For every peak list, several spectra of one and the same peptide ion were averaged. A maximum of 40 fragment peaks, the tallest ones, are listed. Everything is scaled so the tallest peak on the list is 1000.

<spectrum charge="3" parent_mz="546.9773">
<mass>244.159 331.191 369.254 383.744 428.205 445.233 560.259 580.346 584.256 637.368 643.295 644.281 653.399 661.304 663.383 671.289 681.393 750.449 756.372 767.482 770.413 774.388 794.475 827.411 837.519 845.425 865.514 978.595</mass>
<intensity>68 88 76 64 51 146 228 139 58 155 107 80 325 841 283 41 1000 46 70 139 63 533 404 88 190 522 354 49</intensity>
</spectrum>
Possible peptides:
  VLRPGGTIALTDNSPK, probability 0.99
PTMs: none | Monoisotopic mass: 1637.9101 Da | Explained intensity: 92% | Order not fixed by the main ion series: L2-R3, P4-G6, P15-K16
Labelled peaks: 244.159 y2, 331.191 y3, 369.254 b3, 428.205 y4-NH3, 445.233 y4, 560.259 y5, 580.346 b6, 643.295 y6-H2O, 644.281 y6-NH3, 653.399 a7, 661.304 y6, 663.383 b7-H2O, 681.393 b7, 756.372 y7-H2O, 770.413 y15^2, 774.388 y7, 794.475 b8, 827.411 y8-H2O, 837.519 a9, 845.425 y8, 865.514 b9, 978.595 b10

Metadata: Sample source (organism): Zea mays. The spectra were recorded with CID fragmentation.